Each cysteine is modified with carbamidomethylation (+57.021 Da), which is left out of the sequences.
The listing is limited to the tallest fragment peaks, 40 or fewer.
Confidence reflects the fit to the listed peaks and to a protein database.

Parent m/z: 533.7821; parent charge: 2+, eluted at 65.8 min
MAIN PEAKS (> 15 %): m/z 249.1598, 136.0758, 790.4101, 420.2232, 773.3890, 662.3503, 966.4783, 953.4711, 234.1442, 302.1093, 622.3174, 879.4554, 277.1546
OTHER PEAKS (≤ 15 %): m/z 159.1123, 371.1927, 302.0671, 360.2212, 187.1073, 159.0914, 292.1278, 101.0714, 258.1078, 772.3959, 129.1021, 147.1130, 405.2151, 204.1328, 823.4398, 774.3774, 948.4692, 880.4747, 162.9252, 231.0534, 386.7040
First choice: LYQEIWSK (very strong)
Modifications: none
Elemental formula: C51H75N11O14
Calculated monoisotopic mass: 1065.5495 Da
Precursor mass error: +0.1 ppm
Backbone bonds with an ion: 6 of 7
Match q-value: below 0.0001
Order taken from the database: E4-I5
Identified fragments: 101.0714 -> Imm-Q; 129.1021 -> y1-H2O+; 136.0758 -> Imm-Y; 147.1130 -> y1+; 159.0914 -> Imm-W; 234.1442 -> y2+; 249.1598 -> a2+; 258.1078 -> int. QE; 277.1546 -> b2+; 292.1278 -> int. YQ; 371.1927 -> int. QEI; 386.7040 -> y6-H2O++; 405.2151 -> b3+; 420.2232 -> y3+; 662.3503 -> y5+; 772.3959 -> y6-H2O+; 773.3890 -> y6-NH3+; 790.4101 -> y6+; 953.4711 -> y7+

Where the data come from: Conditions of this sample: organism: Liquorilactobacillus hordei; strain: TMW 1.1822; material: whole culture cells; treatment: none (single culture); time: 10 hour; medium: water kefir medium. The sample was digested using trypsin. Instrument and fragmentation method: Q Exactive HF, HCD.